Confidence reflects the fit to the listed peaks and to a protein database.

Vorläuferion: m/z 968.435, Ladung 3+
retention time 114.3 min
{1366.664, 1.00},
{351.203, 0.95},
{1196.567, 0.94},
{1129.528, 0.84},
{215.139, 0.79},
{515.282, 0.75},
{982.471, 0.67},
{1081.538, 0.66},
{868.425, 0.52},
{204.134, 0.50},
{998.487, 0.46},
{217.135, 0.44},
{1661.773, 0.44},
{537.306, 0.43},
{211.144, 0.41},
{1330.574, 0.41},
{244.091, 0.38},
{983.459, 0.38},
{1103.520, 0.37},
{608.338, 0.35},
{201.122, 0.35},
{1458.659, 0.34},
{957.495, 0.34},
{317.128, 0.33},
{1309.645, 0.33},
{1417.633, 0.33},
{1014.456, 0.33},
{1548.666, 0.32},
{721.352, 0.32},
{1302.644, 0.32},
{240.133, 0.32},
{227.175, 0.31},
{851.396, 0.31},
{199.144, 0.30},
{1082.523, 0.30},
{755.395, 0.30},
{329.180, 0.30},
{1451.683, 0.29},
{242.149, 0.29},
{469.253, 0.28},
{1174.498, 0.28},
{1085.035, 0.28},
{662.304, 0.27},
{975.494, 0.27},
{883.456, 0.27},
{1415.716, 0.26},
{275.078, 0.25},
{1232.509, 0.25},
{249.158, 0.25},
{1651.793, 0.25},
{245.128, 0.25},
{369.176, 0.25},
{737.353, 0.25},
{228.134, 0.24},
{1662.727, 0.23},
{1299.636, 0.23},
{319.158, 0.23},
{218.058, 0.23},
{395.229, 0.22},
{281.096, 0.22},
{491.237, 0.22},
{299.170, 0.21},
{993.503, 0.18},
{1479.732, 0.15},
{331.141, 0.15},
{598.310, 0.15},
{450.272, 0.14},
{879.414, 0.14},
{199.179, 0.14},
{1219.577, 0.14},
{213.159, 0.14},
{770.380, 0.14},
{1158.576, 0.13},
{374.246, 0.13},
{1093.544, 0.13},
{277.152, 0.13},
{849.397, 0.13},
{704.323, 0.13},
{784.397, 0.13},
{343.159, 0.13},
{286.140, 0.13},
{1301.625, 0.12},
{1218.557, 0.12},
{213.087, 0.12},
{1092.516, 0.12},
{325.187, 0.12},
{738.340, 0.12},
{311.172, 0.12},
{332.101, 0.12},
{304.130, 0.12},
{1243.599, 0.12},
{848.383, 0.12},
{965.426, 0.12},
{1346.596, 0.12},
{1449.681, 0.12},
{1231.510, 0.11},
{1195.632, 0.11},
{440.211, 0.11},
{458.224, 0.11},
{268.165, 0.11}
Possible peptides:
  VGQATE[+14.0157]HNYC[+57.0215]GVNC[+57.0215]GIMDQFASVFGK: about even
Identified fragments:
204.134	y2
351.203	y3
450.272	y4
537.306	y5
608.338	y6
755.395	y7
883.456	y8
998.487	y9
1129.528	y10
1299.636	y12
737.353	b7
369.176	b7++
851.396	b8
1014.456	b9
1174.498	b10
1231.510	b11
1330.574	b12
491.237	y9-NH3++
440.211	b5-NH3
317.128	internal-C[+57.0215]GV
331.141	internal-C[+57.0215]GI
332.101	internal-NC[+57.0215]G

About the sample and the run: Fecal proteins reduced (DTT), alkylated (iodoacetamide), SP3 bead clean-up, trypsin digestion, two peptide elution fractions; nanoLC on Acclaim PepMap C18 coupled via TriVersa NanoMate to Q Exactive HF, full MS 350-1550 m/z at 120,000 resolution, label-free. The sample: organism: human gut metagenome; material: feces. For digestion, trypsin was used. Acquisition was done on Q Exactive HF.